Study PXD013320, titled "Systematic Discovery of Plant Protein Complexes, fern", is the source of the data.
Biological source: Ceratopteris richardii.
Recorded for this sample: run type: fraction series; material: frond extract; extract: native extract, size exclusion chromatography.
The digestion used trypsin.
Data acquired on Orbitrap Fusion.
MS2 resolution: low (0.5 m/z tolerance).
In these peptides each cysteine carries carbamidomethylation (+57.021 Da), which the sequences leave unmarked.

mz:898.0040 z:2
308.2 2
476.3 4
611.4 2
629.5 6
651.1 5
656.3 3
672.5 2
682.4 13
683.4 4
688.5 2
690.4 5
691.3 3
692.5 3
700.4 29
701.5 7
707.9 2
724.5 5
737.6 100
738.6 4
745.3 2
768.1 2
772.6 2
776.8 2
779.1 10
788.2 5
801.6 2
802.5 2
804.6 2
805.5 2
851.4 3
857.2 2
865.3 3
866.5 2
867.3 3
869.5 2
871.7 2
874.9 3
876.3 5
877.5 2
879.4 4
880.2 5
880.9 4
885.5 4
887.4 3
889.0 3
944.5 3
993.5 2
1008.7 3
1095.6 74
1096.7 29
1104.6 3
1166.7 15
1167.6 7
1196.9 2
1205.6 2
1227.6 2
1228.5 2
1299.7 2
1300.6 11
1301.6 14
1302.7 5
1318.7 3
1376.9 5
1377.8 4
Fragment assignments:
737.6	y15²⁺
1095.6	y11
1096.7	y11 13C
700.4	b7
1166.7	y12
1301.6	b14-H2O
682.4	b7-H2O
779.1	y16-H2O²⁺
1167.6	y12 13C
701.5	b7 13C
629.5	b6
1302.7	b14-H2O 13C
1376.9	y14
476.3	y4
1377.8	y14 13C
683.4	b7-H2O 13C
889.0	p-H2O²⁺
993.5	b10
672.5	a7
745.3	y7
802.5	y8
611.4	b6-H2O
688.5	y6
Candidates, best first: {"YGTPPIAPPVGGLVDTIK": 0.99}
Elemental formula: C84H135N19O24 | Matched intensity: 72% | Cleavages seen: 8 of 17 | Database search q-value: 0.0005 | Residues the ladder does not order: Y1-T3, P5-I6, P8-V10, L13-V14, D15-K18